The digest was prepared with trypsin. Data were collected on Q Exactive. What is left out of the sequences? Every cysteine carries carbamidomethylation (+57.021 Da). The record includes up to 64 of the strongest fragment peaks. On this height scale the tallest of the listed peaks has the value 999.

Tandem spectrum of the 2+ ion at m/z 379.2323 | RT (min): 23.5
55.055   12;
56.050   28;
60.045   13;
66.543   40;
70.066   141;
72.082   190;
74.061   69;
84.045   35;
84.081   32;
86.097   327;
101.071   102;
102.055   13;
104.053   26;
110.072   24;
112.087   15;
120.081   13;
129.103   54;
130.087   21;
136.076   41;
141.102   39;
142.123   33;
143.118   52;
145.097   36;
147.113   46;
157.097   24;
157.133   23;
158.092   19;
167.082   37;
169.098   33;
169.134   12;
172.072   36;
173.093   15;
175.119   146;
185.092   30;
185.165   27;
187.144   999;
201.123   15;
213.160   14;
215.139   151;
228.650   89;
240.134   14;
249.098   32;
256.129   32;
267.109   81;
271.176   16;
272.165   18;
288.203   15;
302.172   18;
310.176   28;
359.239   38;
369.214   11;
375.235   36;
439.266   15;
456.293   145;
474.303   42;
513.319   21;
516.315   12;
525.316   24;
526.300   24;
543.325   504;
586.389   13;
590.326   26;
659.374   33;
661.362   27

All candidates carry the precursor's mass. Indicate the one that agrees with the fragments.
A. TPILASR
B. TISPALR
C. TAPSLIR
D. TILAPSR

B, TISPALR. Counting the matched b and y ions gives 1 for A, 9 for B, 3 for C and 4 for D.

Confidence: 98%
Peak identities:
  175.12 y1
  288.20 y2
  359.24 y3
  456.29 y4
  228.65 y4++
  543.33 y5
  272.17 y5++
  215.14 b2
  302.17 b3
  158.09 y1-NH3
  271.18 y2-NH3
  439.27 y4-NH3
  525.32 y5-H2O
  526.30 y5-NH3
  74.06 a1
  187.14 a2
  141.10 int PA-CO
  157.10 int SP-CO
  167.08 int SP-H2O
  169.10 int PA
  185.09 int SP
  201.12 int IS
  256.13 int SPA
  369.21 int ISPA
  60.05 immonium S
  70.07 immonium P
  86.10 immonium L/I
  112.09 immonium R-NH3